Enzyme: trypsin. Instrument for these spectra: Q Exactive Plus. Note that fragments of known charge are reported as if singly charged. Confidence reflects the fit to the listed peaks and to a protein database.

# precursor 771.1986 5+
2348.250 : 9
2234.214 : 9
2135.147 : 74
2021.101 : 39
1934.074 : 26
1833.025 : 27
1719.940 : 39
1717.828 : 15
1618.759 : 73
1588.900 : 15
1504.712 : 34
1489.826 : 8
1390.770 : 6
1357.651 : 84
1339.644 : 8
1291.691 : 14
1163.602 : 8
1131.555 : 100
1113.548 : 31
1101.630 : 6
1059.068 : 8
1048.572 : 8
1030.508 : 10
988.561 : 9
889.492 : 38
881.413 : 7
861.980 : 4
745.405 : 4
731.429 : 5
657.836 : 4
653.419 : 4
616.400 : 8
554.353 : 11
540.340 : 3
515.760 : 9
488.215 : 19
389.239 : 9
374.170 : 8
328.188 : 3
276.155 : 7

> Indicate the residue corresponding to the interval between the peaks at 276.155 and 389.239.
The match is leucine or isoleucine (L/I): gap 113.084, residue mass 113.084.

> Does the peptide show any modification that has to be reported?
No, there is none to report.

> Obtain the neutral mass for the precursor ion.
In daltons, 3850.957, from (m/z − 1.00728) × 5.

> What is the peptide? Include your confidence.
1) IHSGRGTGTYTPEFNVNSTIMVVVKDSMVDKVIEK (prob. 0.99)

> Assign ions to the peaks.
1131.555 b11; 1357.651 b13; 2135.147 y19; 1618.759 b15; 2021.101 y18; 1719.940 y15; 1504.712 b14; 1113.548 b11-H2O; 1833.025 y16; 1934.074 y17; 488.215 int PEFN; 1588.900 y14; 1717.828 b16; 1291.691 y11; 1030.508 b10; 389.239 y3; 2348.250 y21; 2234.214 y20; 515.760 b10^2; 1489.826 y13; 1163.602 y10; 1059.068 y19-H2O^2; 1339.644 b13-H2O; 374.170 int PEF; 616.400 y5; 1048.572 y9; 276.155 y2; 1390.770 y12; 731.429 y6

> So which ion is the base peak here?
That peak, m/z 1131.555, is b11: the first 11 residues (IHSGRGTGTYT), charge 1+.